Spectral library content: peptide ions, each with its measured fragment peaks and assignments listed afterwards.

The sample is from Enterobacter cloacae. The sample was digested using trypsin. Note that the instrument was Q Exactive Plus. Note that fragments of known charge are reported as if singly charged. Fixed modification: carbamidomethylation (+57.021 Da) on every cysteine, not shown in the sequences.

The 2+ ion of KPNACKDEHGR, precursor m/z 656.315
129.103	2	?
175.120	1	y1+
225.172	2	?
226.156	1	b2+
232.142	2	y2+
283.142	1	internal PNA
322.188	2	b3-H2O+
340.198	1	b3+
369.200	3	y3+
480.232	1	y4-H2O+
498.243	8	y4+
535.229	1	y9-NH3++
613.270	2	y5+
639.293	2	?
648.804	2	?
741.369	2	y6+
814.390	2	b7+
901.391	3	y7+
972.423	5	y8+
973.446	1	?
1069.443	2	y9-NH3+
1086.474	10	y9+
1166.505	3	y10-NH3+
1183.532	39	y10+
1184.514	3	?
1293.608	28	?
1311.625	100	prec+
Confidence in the match: high

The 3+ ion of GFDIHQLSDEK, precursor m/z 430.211
91.058	2	?
98.985	5	?
101.072	2	imm. Q
102.056	2	imm. E
104.053	3	?
110.072	9	imm. H
120.081	37	imm. F
129.103	7	y1-H2O+
130.087	3	y1-NH3+
136.076	2	?
147.113	6	y1+
149.045	6	?
167.056	17	?
168.056	4	?
169.051	1	?
172.116	2	?
175.119	3	?
177.103	32	a2+
197.129	2	?
199.181	1	?
201.124	5	?
205.098	19	b2+
208.953	2	?
217.137	6	?
225.044	3	?
226.043	1	?
240.134	2	?
251.150	2	?
258.145	9	y2-H2O+
266.125	2	?
273.160	3	?
276.156	8	y2+
288.204	1	?
318.182	10	?
324.985	1	?
341.017	6	?
342.015	10	?
343.998	2	?
344.974	2	?
348.167	2	?
359.029	59	?
360.028	100	?
366.178	5	internal DIH
379.208	1	internal IHQ
383.208	2	?
415.039	1	?
478.215	2	y4+
488.322	2	?
494.238	3	internal DIHQ
501.314	2	?
581.268	4	?
591.300	3	y5+
607.317	2	?
616.342	8	?
694.354	1	?
702.335	3	y6-NH3+
719.359	4	y6+
729.428	4	?
809.381	3	?
821.382	1	?
856.416	15	y7+
969.502	2	y8+
1084.530	6	y9+
1269.560	3	?
Confidence in the match: high

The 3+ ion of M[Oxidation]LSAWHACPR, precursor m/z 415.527
86.097	92	imm. L/I
101.072	14	?
102.056	4	?
110.072	23	imm. H
120.081	11	?
127.087	5	?
129.066	4	?
129.103	100	?
136.076	11	?
141.103	6	?
143.118	11	?
147.077	4	?
147.113	7	?
157.098	15	?
158.092	5	y1-NH3+
159.092	20	imm. W
169.134	23	?
171.114	6	?
173.129	50	?
175.119	15	y1+
197.129	16	b2-CH4SO+
201.124	13	?
215.140	5	?
233.131	19	a2+
242.150	4	?
244.166	16	?
254.147	10	?
261.125	5	b2+
272.173	9	y2+
282.146	4	?
288.203	16	?
303.179	4	?
316.155	8	?
324.146	3	?
345.979	4	?
417.225	25	?
432.204	15	y3+
435.720	5	?
436.221	6	?
443.229	4	?
500.285	18	?
503.240	54	y4+
530.308	11	?
540.270	4	y9-H2O++
571.322	29	?
587.327	96	?
601.333	15	?
640.300	74	y5+
650.342	12	?
668.375	20	?
700.409	3	?
755.405	8	?
757.422	4	?
809.356	13	y6-NH3+
826.379	21	y6+
844.455	19	?
870.433	27	?
887.461	11	?
897.415	8	y7+
984.448	17	y8+
1044.573	8	?
1089.507	6	?
1107.515	29	?
1180.572	17	?
Confidence in the match: high